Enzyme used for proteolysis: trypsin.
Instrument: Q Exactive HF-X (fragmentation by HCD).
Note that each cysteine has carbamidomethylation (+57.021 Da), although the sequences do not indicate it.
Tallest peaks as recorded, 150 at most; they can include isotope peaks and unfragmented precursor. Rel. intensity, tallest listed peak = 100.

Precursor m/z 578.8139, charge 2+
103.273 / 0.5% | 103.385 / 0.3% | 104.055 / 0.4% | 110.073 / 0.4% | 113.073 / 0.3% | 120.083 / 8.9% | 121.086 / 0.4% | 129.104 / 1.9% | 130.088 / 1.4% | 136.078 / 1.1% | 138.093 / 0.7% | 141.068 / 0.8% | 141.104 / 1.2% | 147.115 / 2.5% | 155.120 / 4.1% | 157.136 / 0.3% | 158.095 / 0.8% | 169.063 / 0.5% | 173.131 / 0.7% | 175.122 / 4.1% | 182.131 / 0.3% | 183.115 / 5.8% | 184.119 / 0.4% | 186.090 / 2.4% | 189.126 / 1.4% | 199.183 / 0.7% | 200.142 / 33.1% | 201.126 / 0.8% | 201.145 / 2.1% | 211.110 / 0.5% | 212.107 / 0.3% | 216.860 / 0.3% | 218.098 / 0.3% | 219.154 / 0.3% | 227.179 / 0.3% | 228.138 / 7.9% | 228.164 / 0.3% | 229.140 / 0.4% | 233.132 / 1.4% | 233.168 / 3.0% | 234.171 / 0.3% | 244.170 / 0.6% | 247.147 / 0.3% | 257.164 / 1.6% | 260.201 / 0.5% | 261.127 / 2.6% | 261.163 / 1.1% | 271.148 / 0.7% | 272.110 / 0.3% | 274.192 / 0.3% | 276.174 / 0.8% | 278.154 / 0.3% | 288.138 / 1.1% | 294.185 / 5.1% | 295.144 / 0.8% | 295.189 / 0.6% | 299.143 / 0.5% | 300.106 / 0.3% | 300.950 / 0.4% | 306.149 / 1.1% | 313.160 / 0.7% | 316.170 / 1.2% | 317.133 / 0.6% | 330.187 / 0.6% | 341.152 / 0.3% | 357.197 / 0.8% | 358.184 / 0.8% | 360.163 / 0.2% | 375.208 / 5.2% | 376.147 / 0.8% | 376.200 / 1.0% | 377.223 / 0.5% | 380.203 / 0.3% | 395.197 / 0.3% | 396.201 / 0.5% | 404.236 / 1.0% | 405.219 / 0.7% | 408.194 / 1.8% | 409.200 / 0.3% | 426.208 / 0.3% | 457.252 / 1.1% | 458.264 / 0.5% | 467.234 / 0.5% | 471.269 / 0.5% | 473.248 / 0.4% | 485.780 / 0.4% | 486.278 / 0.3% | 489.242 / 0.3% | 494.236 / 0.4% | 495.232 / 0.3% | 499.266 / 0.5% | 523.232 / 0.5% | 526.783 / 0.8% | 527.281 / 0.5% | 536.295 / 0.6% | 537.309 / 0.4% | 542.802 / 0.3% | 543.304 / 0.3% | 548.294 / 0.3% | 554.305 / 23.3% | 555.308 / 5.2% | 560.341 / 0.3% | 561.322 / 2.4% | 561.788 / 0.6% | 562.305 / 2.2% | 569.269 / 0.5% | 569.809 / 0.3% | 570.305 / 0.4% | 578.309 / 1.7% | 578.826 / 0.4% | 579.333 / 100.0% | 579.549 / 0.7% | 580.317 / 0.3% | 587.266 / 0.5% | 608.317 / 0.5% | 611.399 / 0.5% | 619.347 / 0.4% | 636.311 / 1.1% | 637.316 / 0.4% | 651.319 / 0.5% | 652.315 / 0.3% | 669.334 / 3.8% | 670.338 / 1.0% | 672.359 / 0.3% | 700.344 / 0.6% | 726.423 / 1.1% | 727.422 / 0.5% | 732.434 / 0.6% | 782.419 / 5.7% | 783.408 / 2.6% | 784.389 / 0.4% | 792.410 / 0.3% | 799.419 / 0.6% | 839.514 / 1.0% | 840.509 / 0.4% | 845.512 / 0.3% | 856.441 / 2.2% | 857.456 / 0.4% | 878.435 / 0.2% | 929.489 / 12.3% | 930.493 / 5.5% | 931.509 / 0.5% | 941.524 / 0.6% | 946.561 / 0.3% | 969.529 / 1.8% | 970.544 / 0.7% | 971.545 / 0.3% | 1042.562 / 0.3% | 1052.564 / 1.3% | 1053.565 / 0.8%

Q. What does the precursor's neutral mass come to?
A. 1155.613 Da, which is the difference m/z − 1.00728 multiplied by 2.

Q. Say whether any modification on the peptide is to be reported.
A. None to report.

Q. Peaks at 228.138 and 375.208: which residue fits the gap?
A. Gap of 147.070 observed, consistent with residue mass 147.068 for phenylalanine (F).

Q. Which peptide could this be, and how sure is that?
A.
* NLFLDPYFK [99%]

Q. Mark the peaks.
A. 147.115 = y1, 294.185 = y2, 457.252 = y3, 554.305 = y4, 669.334 = y5, 782.419 = y6, 929.489 = y7, 228.138 = b2, 375.208 = b3, 129.104 = y1-H2O, 130.088 = y1-NH3, 276.174 = y2-H2O, 536.295 = y4-H2O, 651.319 = y5-H2O, 211.110 = b2-NH3, 357.197 = b3-H2O, 358.184 = b3-NH3, 471.269 = b4-NH3, 200.142 = a2, 569.809 = prec-H2O++, 570.305 = prec-NH3++, 233.132 = internal PY-CO, 233.168 = internal LF-CO, 261.127 = internal PY, 261.163 = internal LF, 473.248 = internal FLDP, 489.242 = internal LDPY, 120.083 = Imm-F, 136.078 = Imm-Y, 121.086 = Imm-F 13C, 201.145 = a2 13C, 229.140 = b2 13C, 234.171 = internal LF-CO 13C, 295.189 = y2 13C, 555.308 = y4 13C, 670.338 = y5 13C, 930.493 = y7 13C

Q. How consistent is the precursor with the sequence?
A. Theoretical m/z = 578.8055, thus error = +14.5 ppm.

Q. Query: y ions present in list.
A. y1, y2, y3, y4, y5, y6 and y7.

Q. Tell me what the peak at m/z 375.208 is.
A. Identity of m/z 375.208: b3 - the first 3 residues (NLF), charge 1+.

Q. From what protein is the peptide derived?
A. 6-phosphogluconate dehydrogenase, decarboxylating (gndA, A0A1D2LDY5, Brochothrix thermosphacta), residues 388 to 396.